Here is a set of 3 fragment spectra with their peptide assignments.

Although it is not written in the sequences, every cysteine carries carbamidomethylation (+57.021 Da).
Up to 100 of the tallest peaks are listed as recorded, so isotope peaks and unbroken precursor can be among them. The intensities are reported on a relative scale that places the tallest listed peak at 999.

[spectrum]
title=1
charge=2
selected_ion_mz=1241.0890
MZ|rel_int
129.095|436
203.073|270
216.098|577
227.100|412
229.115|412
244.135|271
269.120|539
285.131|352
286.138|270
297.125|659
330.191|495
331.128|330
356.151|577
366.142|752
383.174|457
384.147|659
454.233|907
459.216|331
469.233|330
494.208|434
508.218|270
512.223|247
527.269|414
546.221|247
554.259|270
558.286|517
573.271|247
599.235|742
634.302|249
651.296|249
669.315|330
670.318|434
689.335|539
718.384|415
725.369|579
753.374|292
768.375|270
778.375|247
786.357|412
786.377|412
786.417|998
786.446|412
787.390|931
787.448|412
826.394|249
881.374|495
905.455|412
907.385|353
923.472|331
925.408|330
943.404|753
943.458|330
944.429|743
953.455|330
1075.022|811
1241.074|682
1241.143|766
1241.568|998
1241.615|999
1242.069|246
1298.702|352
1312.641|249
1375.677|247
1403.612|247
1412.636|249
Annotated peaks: 1241.57 [p(2+)+i] | 943.40 [b10] | 366.14 [b5-H2O] | 944.43 [b18-H2O(2+)] | 599.24 [b7] | 1241.07 [p(2+)] | 297.13 [b4] | 384.15 [b5] | 216.10 [internal GAS] | 356.15 [a5] | 269.12 [a4] | 689.34 [y7] | 494.21 [b6-H2O] | 229.12 [y2-NH3] | 786.38 [y8] | 905.46 [y9-H2O] | 459.22 [internal QSDK] | 923.47 [y9] | 925.41 [b10-H2O] | 953.46 [b18(2+)] | 768.38 [y8-H2O] | 1312.64 [y12] | 1242.07 [p(2+)+2i]
Proposed peptide: [-17.0265]-QGGASQSDKTPEELFHPLGADSQV
Assignment confidence: probable, 90%
Other candidates: none in contention

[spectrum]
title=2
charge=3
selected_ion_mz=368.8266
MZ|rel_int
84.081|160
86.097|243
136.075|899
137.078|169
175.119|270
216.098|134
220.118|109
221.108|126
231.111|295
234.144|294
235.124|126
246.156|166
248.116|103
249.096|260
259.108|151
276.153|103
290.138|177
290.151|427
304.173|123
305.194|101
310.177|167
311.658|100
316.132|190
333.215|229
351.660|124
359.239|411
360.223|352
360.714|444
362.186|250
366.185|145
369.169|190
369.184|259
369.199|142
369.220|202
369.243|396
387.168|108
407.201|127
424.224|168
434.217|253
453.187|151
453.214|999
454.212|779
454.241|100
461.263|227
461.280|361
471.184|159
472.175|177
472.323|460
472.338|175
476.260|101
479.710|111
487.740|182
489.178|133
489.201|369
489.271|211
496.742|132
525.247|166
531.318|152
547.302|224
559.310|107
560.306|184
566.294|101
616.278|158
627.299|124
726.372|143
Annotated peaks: 453.21 [y3] | 136.08 [imm. Y] | 290.15 [y2] | 489.20 [b5] | 175.12 [y1] | 472.18 [b5-NH3] | 137.08 [imm. Y+i] | 471.18 [b5-H2O] | 616.28 [y4] | 216.10 [b2]
Proposed peptide: SQESGYYDR
Assignment confidence: probable, 95%
Other candidates: none in contention

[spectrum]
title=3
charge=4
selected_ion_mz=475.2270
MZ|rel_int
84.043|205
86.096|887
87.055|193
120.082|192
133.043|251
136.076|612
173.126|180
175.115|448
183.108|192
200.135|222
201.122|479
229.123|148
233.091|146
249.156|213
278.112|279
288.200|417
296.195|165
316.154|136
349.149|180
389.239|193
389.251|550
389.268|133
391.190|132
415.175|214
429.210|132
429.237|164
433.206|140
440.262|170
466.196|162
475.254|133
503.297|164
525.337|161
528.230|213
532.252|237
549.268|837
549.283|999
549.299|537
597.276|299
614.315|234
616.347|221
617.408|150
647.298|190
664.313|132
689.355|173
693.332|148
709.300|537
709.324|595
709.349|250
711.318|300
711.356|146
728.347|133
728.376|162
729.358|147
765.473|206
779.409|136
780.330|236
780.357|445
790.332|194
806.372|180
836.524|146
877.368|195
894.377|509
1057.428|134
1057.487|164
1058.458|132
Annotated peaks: 549.28 [y4] | 86.10 [imm. L/I] | 136.08 [imm. Y] | 709.32 [y5] | 389.25 [y3] | 894.38 [y7] | 201.12 [b2] | 780.36 [y6] | 288.20 [y2] | 711.32 [b7-NH3] | 597.28 [b6-NH3] | 278.11 [internal YN] | 133.04 [imm. C(cam)] | 532.25 [y4-NH3] | 614.32 [b6] | 84.04 [imm. Q-NH3] | 877.37 [y7-NH3] | 87.06 [imm. N] | 349.15 [internal YNA] | 173.13 [a2] | 296.20 [b3-H2O] | 429.24 [b4] | 728.35 [b7]
Proposed peptide: LSLDGQNIYNACCTLR
Assignment confidence: secure, 99%
Other candidates: none in contention

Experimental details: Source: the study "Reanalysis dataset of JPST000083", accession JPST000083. The biological source of the sample is Homo sapiens. Proteins were proteolysed with trypsin. The mass spectrometer was TripleTOF 5600.